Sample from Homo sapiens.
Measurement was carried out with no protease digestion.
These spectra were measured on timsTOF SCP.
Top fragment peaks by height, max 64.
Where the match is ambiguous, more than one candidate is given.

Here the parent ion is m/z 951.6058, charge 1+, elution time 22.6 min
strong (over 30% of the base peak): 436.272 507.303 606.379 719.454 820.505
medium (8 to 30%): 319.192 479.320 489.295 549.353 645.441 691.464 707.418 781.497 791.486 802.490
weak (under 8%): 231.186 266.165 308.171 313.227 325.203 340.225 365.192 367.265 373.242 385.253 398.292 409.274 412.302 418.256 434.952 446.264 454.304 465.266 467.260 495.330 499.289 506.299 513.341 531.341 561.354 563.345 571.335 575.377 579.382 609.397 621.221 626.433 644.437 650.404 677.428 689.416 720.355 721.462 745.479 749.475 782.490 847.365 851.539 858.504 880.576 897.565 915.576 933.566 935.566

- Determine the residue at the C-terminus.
  L/I, leucine or isoleucine.

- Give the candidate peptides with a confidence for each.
  1. AVHKAVLTI: 0.99

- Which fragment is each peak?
  266.165 is internal HK; 308.171 is b3; 418.256 is b4-H2O; 436.272 is b4; 489.295 is b5-H2O; 507.303 is b5; 606.379 is b6; 626.433 is y6-H2O; 644.437 is y6; 691.464 is a7; 719.454 is b7; 781.497 is y7; 782.490 is y7 M+1; 802.490 is b8-H2O; 820.505 is b8; 880.576 is y8; 933.566 is prec-H2O

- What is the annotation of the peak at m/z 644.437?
  m/z: 644.437 | Ion: y6 | Description: the last 6 residues (KAVLTI), charge 1+